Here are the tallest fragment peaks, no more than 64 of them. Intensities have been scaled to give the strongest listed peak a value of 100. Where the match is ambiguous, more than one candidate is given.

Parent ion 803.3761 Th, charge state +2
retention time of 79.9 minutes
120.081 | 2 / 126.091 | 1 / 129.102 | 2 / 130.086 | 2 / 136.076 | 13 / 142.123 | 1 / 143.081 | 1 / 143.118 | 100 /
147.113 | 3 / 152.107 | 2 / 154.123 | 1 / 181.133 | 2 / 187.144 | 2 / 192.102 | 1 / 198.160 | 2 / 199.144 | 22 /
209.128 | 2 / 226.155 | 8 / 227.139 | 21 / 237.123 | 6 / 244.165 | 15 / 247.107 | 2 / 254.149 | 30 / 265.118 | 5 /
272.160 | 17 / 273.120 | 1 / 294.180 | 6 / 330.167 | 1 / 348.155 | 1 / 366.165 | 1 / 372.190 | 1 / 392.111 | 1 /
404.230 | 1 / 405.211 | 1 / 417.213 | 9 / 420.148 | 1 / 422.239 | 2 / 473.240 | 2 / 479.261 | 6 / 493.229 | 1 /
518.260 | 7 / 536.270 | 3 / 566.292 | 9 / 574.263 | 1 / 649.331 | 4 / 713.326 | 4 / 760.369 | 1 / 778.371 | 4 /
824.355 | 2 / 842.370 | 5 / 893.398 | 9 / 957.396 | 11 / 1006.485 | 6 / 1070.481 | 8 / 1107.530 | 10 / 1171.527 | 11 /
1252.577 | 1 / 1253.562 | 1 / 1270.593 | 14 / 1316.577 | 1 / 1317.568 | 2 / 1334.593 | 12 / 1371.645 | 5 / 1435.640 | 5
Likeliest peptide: [+57.0215]-LTYTLDEM[+15.9949]SGQFK
Certainty: 0.85
Other possibilities: something else - 0.15
Molecular formula: C70H108N16O25S
Share of listed intensity explained: 82%
Cleavages seen: 12 of 12
Neutral mass: 1604.738 Da
Order not shown by the fragments: none
Annotation: 120.081: imm F | 129.102: y1-H2O | 130.086: y1-NH3 | 136.076: imm Y | 143.118: a1 | 147.113: y1 | 237.123: internal-TY-CO | 244.165: a2 | 247.107: internal-TY-H2O | 254.149: b2-H2O | 265.118: internal-TY | 272.160: b2 | 273.120: internal-SGQ | 294.180: y2 | 330.167: internal-TLD | 348.155: internal-TYT-H2O | 366.165: internal-TYT | 392.111: internal-DEM[+15.9949] | 404.230: y3-H2O | 405.211: y3-NH3 | 417.213: b3-H2O | 422.239: y3 | 479.261: y4 | 493.229: internal-YTLD | 518.260: b4-H2O | 536.270: b4 | 566.292: y5 | 649.331: y6-CH4SO | 713.326: y6 | 778.371: y7-CH4SO | 824.355: y7-H2O | 842.370: y7 | 893.398: y8-CH4SO | 957.396: y8 | 1006.485: y9-CH4SO | 1070.481: y9 | 1107.530: y10-CH4SO | 1171.527: y10 | 1270.593: y11-CH4SO | 1316.577: y11-H2O | 1317.568: y11-NH3 | 1334.593: y11 | 1371.645: y12-CH4SO | 1435.640: y12

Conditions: The sample was prepared from Chlorella vulgaris. Experimental condition: material: whole cells; treatment: spark discharge; extract: pellet; time: directly processed. Proteins were digested with trypsin. Recorded with HCD fragmentation (instrument: Q Exactive).